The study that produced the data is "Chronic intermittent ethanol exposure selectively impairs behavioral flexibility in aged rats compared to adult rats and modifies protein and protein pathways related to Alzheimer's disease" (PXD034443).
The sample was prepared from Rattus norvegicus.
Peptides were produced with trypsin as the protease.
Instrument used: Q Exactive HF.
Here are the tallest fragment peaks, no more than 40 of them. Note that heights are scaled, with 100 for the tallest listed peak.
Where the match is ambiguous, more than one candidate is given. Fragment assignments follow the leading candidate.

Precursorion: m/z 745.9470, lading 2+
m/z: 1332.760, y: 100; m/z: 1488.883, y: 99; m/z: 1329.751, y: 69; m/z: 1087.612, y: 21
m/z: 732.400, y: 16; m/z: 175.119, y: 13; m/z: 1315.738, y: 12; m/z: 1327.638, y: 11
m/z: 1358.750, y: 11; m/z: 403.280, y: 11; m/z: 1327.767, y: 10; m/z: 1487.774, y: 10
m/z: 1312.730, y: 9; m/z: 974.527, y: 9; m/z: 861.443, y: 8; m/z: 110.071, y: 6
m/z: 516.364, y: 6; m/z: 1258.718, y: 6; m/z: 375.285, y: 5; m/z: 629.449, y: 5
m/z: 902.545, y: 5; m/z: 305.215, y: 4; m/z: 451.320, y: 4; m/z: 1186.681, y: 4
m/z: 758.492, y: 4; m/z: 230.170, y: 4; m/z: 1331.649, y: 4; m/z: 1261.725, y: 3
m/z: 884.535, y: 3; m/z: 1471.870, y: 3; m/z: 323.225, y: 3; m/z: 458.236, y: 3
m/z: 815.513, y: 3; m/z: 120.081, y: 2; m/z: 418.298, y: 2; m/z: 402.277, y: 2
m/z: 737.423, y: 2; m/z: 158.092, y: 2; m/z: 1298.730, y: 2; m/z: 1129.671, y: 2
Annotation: y_10 (1087.612) | y_7 (732.400) | y_1 (175.119) | y_9 (974.527) | y_8 (861.443) | tag ion (305.215) | y_4-NH3 (458.236) | y_1-NH3 (158.092)
ID: (+304.21)-VLIEGSINSVR
Probability correct: 0.90
Formula: C59[13C]7H116N16[15N]2O20
Cleavages seen: 5 of 10
Species: Rattus norvegicus
Observed mass: 1489.879 Da
Stretches of unproven order: G5-V10